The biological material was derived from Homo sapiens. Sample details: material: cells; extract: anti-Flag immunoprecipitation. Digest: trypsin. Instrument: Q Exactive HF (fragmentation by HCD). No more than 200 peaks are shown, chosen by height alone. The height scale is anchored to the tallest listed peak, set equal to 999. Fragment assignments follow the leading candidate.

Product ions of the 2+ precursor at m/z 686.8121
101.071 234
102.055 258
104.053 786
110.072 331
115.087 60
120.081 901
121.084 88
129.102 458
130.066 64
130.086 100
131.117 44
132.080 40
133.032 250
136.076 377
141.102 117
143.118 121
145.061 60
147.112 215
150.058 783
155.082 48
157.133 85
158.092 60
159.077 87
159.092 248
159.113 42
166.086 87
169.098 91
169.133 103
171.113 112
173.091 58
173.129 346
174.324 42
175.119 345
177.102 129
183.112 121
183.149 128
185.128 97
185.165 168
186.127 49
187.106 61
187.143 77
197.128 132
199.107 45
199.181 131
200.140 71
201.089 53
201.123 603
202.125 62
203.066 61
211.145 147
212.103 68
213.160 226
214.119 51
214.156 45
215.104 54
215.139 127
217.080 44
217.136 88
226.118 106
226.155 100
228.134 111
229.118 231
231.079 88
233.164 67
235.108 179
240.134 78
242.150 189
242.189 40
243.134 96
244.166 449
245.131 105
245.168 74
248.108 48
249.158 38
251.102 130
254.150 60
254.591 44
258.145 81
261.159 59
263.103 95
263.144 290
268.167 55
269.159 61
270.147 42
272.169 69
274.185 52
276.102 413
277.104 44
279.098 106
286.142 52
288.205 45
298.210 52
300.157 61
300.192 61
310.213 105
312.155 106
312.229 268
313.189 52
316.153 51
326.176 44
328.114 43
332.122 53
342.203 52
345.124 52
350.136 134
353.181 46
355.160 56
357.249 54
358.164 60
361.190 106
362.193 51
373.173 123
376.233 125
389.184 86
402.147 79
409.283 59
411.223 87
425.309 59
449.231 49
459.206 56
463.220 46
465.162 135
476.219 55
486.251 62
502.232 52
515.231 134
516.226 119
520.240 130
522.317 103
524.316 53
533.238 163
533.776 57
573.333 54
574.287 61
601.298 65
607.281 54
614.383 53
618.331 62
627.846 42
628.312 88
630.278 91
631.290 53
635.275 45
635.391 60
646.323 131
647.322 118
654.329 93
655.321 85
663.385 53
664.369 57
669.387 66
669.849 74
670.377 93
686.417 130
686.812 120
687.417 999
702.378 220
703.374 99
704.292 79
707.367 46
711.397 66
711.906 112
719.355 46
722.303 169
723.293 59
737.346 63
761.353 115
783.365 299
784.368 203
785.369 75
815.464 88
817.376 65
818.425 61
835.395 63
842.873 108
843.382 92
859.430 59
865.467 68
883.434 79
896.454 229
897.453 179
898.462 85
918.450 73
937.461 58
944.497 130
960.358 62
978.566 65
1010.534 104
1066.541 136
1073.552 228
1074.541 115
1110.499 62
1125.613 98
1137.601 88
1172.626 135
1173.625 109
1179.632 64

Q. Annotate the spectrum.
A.
- 104.053: imm(M)
- 120.081: imm(F)
- 121.084: imm(F) iso1
- 145.061: b2
- 150.058: y1
- 240.134: int. ISG-H2O
- 245.131: y2-H2O
- 248.108: a3
- 258.145: int. ISG
- 263.144: y2
- 276.102: b3
- 277.104: b3 iso1
- 286.142: int. GLD
- 316.153: int. SDI
- 332.122: int. DFS-H2O
- 350.136: int. DFS
- 361.190: a4
- 362.193: a4 iso1
- 373.173: int. SGLD
- 389.184: b4
- 463.220: int. LDFS
- 465.162: int. DFSD
- 476.219: b5
- 515.231: b6-H2O
- 533.238: b6
- 618.331: a7
- 628.312: b7-H2O
- 646.323: b7
- 686.812: precursor++
- 761.353: b8

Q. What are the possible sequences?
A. SGMISGLDFSDIM - firm

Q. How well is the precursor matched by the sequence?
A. m/z (calc) = 686.8098; error = +3.4 ppm.

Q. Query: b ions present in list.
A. b2, b3, b4, b5, b6, b7 and b8.

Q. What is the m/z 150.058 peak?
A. m/z 150.058 is due to y1, that is, the last residue (M), charge 1+.